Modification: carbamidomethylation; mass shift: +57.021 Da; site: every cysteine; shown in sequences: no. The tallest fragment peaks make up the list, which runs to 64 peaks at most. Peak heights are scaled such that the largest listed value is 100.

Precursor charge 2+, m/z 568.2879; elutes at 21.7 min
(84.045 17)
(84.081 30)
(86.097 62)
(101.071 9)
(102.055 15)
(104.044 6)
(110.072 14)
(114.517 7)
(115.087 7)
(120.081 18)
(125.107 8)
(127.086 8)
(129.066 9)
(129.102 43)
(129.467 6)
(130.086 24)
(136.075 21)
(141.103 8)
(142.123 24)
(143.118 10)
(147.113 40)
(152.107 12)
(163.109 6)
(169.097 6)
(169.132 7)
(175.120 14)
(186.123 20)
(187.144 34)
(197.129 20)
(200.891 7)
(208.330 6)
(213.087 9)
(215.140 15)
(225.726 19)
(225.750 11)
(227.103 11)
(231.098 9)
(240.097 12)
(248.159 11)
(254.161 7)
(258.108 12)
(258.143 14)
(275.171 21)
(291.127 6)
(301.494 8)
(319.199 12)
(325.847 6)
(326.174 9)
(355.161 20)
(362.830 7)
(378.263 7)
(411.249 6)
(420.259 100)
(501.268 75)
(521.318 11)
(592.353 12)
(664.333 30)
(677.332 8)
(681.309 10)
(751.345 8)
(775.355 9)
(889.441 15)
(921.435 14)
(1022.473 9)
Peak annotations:
- imm. E-H2O, 84.05
- imm. K-NH3, 84.08
- imm. L/I, 86.10
- imm. Q, 101.07
- imm. E, 102.06
- y1-H2O, 129.10
- y1-NH3, 130.09
- imm. Y, 136.08
- y1, 147.11
- a2, 187.14
- b2-H2O, 197.13
- b2, 215.14
- y2-NH3, 258.14
- y2, 275.17
- b3-H2O, 326.17
- PEQ internal, 355.16
- y4, 501.27
- y5, 664.33
- y6-NH3, 775.36
- y7, 921.44
- y8, 1022.47
Candidate peptides: {"LTEQYPEQK": "99%"}
Mass error: +4.9 ppm; Matched intensity: 50%; Bond coverage: 6 of 8; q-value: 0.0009; Neutral mass: 1134.561 Da; Residues the ladder does not order: E3-Q4, P6-E7

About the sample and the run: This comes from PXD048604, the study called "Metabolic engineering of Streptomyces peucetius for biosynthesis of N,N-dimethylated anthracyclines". Sampled organism(s): Streptomyces peucetius subsp. caesius. Cleavage enzyme: trypsin. Fragment spectra were generated by HCD and measured on Q Exactive HF.